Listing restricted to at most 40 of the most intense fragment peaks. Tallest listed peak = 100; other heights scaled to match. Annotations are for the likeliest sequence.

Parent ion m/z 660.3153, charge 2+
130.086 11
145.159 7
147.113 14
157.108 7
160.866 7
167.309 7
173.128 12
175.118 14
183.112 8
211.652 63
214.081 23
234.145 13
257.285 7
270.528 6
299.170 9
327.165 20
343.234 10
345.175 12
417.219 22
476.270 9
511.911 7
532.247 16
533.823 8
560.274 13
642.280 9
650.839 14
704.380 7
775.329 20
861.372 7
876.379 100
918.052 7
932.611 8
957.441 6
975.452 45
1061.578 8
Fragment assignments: 175.118 (y1+), 417.219 (y3+), 532.247 (y4+), 775.329 (y6+), 876.379 (y7+), 975.452 (y8+), 345.175 (b4+), 157.108 (y1-H2O+), 957.441 (y8-H2O+), 214.081 (b3-H2O+), 327.165 (b4-H2O+)
Assignment: GSSLVTNEDNQR 0.99
Monoisotopic mass: 1318.6113 Da | Precursor mass error: +3.6 ppm | Explained intensity: 51% | Protein: LEK1 (Cenpf, Q155P7) | Position in protein: 763-774 | Precursor neutral mass: 1318.616 Da | Order not shown by the fragments: G1-L4, N7-E8, N10-Q11

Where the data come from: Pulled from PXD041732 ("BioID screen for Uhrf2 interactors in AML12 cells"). Material from Mus musculus was analysed. The sample: strain: AML12; material: hepatocyte cell line cells; genotype: doxycycline-inducible Uhrf2-BioID; treatment: doxycycline + MG-132; dose: doxycycline 10 ug/ml, MG-132 5 uM; medium: DMEM, 10% FBS, 1% penicillin/streptomycin, 50 uM biotin; extract: streptavidin pull-down of biotinylated proteins. Proteins were subjected to digestion with trypsin. Measurements were performed with Q Exactive HF as the instrument.